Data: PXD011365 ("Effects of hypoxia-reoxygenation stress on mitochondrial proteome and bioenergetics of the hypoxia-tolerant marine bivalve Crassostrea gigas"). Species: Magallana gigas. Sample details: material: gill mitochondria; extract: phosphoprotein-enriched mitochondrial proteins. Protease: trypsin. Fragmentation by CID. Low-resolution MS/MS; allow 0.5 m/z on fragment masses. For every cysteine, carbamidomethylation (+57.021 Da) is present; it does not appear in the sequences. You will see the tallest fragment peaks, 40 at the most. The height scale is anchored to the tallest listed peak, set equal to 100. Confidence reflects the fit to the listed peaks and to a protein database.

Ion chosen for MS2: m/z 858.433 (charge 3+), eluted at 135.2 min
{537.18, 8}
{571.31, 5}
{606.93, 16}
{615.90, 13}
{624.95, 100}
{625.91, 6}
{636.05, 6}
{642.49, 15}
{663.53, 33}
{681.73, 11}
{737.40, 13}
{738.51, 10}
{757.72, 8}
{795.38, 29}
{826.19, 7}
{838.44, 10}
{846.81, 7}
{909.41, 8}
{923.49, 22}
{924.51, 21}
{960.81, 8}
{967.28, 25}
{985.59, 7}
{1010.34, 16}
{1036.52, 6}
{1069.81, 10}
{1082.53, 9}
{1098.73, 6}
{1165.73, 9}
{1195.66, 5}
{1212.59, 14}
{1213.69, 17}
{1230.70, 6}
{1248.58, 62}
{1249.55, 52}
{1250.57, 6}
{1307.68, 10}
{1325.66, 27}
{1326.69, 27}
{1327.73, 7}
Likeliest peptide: ATAPSTIDVELNIPDLGETVTDSSK, 99%
Modifications: none
Molecular formula: C109H181N27O44
Intensity explained: 76%
Bond coverage: 11 of 24
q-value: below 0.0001
Species: Magallana gigas
Observed mass: 2572.277 Da
Matched peaks:
537.18: y5
737.40: y7
923.49: y9
1036.52: y10
1248.58: y12
624.95: y12^2
681.73: y13^2
795.38: y15^2
1165.73: y22^2
642.49: b7
985.59: b10
1098.73: b11
1212.59: b12
606.93: b12^2
1325.66: b13
663.53: b13^2
826.19: b16^2
1069.81: b21^2
615.90: y12-H2O^2
838.44: b9-H2O
1195.66: b12-NH3
1307.68: b13-H2O
1249.55: y12 iso1
1326.69: b13 iso1